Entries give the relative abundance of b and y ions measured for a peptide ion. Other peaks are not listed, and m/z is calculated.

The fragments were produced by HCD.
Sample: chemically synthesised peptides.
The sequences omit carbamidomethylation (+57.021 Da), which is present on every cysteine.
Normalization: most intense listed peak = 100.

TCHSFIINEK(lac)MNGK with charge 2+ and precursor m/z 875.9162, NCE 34
147.113 [35] y1+; 204.134 [32] y2+; 318.177 [42] y3+; 449.218 [100] y4+; 649.334 [34] y5+; 745.377 [26] y12++; 778.376 [16] y6+; 892.419 [33] y7+; 1005.503 [42] y8+; 1118.587 [28] y9+;
1265.656 [30] y10+; 1352.688 [36] y11+

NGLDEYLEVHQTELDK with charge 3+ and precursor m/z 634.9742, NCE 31
147.113 [79] y1+; 172.072 [100] b2+; 262.140 [47] y2+; 285.156 [43] b3+; 375.224 [26] y3+; 400.183 [6] b4+; 435.719 [16] y7++; 485.254 [6] y8++; 504.266 [24] y4+; 549.775 [23] y9++;
585.775 [2] b10++; 605.314 [23] y5+; 606.317 [71] y10++; 687.849 [32] y11++; 700.328 [1] b12++; 733.373 [31] y6+; 752.370 [11] y12++; 809.883 [62] y13++; 866.425 [10] y14++; 870.432 [48] y7+;
894.936 [14] y15++; 969.500 [17] y8+; 1098.543 [29] y9+; 1170.543 [1] b10+; 1211.627 [9] y10+; 1374.690 [1] y11+; 1503.733 [1] y12+; 1528.691 [1] b13+

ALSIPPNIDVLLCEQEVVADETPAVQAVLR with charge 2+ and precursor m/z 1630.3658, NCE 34
175.119 [23] y1+; 288.203 [30] y2+; 586.367 [25] y5+; 853.525 [100] y8+; 954.573 [26] y9+; 1083.616 [49] y10+; 1198.643 [33] y11+; 1269.680 [33] y12+; 1368.748 [57] y13+; 1438.247 [86] y26++

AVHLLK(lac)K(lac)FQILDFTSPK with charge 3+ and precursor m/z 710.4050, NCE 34
147.113 [22] y1+; 171.113 [17] b2+; 244.166 [84] y2+; 290.160 [19] y5++; 308.172 [30] b3+; 331.198 [31] y3+; 421.256 [39] b4+; 467.790 [40] b7++; 534.340 [63] b5+; 579.314 [53] y5+;
694.341 [82] y6+; 734.456 [100] b6+; 807.425 [94] y7+; 920.509 [60] y8+; 934.572 [75] b7+; 1081.641 [21] b8+; 1195.636 [26] y10+

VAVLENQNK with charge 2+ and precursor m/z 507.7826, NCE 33
147.113 [15] y1+; 171.113 [100] b2+; 261.156 [14] y2+; 270.181 [27] b3+; 373.196 [3] y6++; 389.214 [9] y3+; 422.730 [3] y7++; 503.257 [34] y4+; 632.300 [75] y5+; 745.384 [97] y6+;
844.452 [63] y7+; 915.489 [35] y8+

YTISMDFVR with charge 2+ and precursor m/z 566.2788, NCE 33
175.119 [56] y1+; 265.118 [20] b2+; 274.187 [4] y2+; 421.256 [25] y3+; 536.283 [11] y4+; 667.323 [19] y5+; 754.355 [100] y6+; 867.439 [85] y7+; 968.487 [26] y8+

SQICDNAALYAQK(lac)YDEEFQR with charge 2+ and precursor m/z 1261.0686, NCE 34
175.119 [35] y1+; 216.098 [100] b2+; 303.178 [12] y2+; 329.182 [24] b3+; 450.246 [29] y3+; 579.289 [22] y4+; 708.331 [61] y5+; 823.358 [23] y6+; 986.421 [31] y7+; 1186.537 [25] y8+;
1314.596 [20] y9+; 1385.633 [47] y10+; 1548.697 [46] y11+; 1661.781 [21] y12+; 1732.818 [15] y13+; 1803.855 [6] y14+

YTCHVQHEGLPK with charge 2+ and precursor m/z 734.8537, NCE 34
147.113 [14] y1+; 244.166 [100] y2+; 265.118 [3] b2+; 357.250 [3] y3+; 395.171 [2] b6++; 414.271 [10] y4+; 425.149 [2] b3+; 463.701 [2] b7++; 522.783 [9] y9++; 528.222 [5] b8++;
543.314 [8] y5+; 556.733 [22] b9++; 562.208 [12] b4+; 602.798 [13] y10++; 613.275 [6] b10++; 653.322 [9] y11++; 661.276 [15] b5+; 680.373 [11] y6+; 789.335 [13] b6+; 808.431 [11] y7+;
907.500 [16] y8+; 926.394 [7] b7+; 1044.558 [11] y9+; 1055.436 [11] b8+; 1112.458 [21] b9+; 1204.589 [6] y10+; 1225.542 [33] b10+